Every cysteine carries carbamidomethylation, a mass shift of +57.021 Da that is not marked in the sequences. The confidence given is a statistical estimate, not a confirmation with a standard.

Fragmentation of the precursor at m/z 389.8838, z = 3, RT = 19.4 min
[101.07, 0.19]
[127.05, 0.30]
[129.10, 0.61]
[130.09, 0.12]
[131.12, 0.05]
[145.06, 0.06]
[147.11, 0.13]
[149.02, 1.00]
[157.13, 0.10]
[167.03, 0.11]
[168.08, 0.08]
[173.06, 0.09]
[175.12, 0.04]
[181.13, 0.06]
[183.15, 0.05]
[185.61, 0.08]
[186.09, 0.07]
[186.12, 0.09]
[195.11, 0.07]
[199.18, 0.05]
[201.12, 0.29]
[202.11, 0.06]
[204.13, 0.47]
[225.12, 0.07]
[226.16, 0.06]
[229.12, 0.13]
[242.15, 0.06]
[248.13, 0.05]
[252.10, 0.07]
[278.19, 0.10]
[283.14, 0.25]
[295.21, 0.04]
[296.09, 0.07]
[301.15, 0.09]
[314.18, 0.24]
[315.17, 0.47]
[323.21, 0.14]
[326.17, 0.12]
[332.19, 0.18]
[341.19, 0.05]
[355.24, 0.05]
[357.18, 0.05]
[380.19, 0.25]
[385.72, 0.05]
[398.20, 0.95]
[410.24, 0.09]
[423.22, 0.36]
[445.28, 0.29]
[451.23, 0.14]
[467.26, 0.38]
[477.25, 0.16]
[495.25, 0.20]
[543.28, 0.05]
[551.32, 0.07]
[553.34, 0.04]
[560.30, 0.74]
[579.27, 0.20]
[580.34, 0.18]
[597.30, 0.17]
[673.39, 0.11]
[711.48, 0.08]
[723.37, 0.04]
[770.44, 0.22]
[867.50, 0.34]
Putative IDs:
#1 GDKPPLDLQGK [99%]
Elemental formula: C51H86N14O17 | Calculated monoisotopic mass: 1166.6295 Da | Precursor error: +0.0 ppm | Share of listed intensity explained: 71% | Bonds covered: 9 of 10 | Residues the ladder does not order: G1-D2
Fragment annotation: 147.11 y1 +K; 204.13 y2 +G; 332.19 y3 +Q; 445.28 y4 +L; 560.30 y5 +D; 673.39 y6 +L; 770.44 y7 +P; 385.72 y7++; 867.50 y8 +P; 173.06 b2 +GD; 301.15 b3 +K; 398.20 b4 +P; 495.25 b5 +P; 248.13 b5++; 723.37 b7 +LD; 129.10 y1-H2O; 130.09 y1-NH3; 186.12 y2-H2O; 314.18 y3-H2O; 315.17 y3-NH3; 543.28 y5-NH3; 283.14 b3-H2O; 380.19 b4-H2O; 477.25 b5-H2O; 145.06 a2; 467.26 a5; 186.09 int. QG; 195.11 int. PP; 201.12 int. LD-CO; 226.16 int. KP; 229.12 int. LD; 242.15 int. LQ; 323.21 int. KPP; 326.17 int. PLD; 357.18 int. DLQ; 423.22 int. PPLD; 101.07 Q immonium

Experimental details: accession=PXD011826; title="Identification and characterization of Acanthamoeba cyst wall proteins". The sample was taken from Acanthamoeba castellanii str. Neff. Proteins were subjected to digestion with trypsin.